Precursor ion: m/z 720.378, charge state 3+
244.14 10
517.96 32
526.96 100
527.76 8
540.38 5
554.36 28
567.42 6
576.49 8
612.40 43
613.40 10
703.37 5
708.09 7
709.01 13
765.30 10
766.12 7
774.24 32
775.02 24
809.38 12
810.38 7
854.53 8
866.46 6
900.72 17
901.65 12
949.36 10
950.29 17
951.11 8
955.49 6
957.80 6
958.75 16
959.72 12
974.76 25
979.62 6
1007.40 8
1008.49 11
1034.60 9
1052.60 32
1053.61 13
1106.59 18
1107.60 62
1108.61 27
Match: KIPMFN(+0.98)FEVPTELPGVDPK
Match confidence: 0.70
Not ruled out: KIPMFNFEVPTELPGVDPK isolated at M+1 (prob. 0.15)
Protein: Phosphoenolpyruvate carboxykinase (ATP) (pckA, A0A1M6AEM9)
Position in protein: 471-489
Organism: Butyrivibrio fibrisolvens
Measured neutral mass: 2158.112 Da
What each peak is for the first candidate: 526.96: y10++ | 1107.60: b9+ | 612.40: y6+ | 1052.60: y10+ | 517.96: y10-H2O++ | 774.24: b13++ | 554.36: b9++ | 1108.61: b9+ isotope | 958.75: b17++ | 1053.61: y10+ isotope | 709.01: b12-H2O++ | 1008.49: b8+ | 244.14: y2+ | 613.40: y6+ isotope | 1034.60: y10-H2O+ | 576.49: y11++ | 854.53: y8+ | 567.42: y11-H2O++ | 955.49: y9+

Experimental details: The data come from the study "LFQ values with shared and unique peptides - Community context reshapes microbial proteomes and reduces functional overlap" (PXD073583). Cell pellets sonicated, proteins separated by SDS-PAGE with in-gel digestion, or S-Trap plus basic pH reversed-phase fractionation for pairwise pellets; supernatants enriched with StrataClean beads then gel. C18 nanoLC, CID data-dependent MS/MS on LTQ Orbitrap, Velos Pro or Elite. Experimental condition: medium: YCFA medium. Enzyme: trypsin. The method of fragmentation was CID. MS2 resolution: low (0.5 m/z tolerance).